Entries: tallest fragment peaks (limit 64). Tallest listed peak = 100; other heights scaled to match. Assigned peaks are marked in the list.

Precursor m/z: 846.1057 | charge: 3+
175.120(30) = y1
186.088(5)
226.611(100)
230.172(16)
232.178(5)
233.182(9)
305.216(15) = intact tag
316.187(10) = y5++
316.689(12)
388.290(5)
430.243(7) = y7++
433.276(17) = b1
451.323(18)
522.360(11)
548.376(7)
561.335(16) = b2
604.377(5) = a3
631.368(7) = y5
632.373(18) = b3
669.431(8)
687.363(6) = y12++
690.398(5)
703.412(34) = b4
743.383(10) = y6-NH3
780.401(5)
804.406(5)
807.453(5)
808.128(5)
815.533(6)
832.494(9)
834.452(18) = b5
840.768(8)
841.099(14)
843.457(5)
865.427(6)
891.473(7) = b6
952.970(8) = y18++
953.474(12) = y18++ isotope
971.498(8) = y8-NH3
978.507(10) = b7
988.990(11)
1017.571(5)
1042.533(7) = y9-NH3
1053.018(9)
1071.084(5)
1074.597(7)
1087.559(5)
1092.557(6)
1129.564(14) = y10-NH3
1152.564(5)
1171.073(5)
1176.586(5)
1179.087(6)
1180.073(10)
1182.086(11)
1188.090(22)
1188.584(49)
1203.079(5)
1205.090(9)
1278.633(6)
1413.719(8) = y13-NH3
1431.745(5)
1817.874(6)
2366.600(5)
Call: [TMTpro]-QQAAMGSQGNLSAEVEQATRR (prob. 99%)
Formula: C96[13C]7H175N33[15N]2O37S
Calculated monoisotopic mass: 2535.2784 Da
Explained intensity: 36%
Bonds covered: 11 of 20
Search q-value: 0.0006
From protein: V-type proton ATPase subunit G 2 (Atp6v1g2, Q9WTT4)

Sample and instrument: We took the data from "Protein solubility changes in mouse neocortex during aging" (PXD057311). Sample: Mus musculus. Sample details: run type: fraction series; material: neocortex; fraction: basic pH fraction 64. Proteins were proteolysed with trypsin. Instrument used: Orbitrap Exploris 480. Fragmentation used: HCD.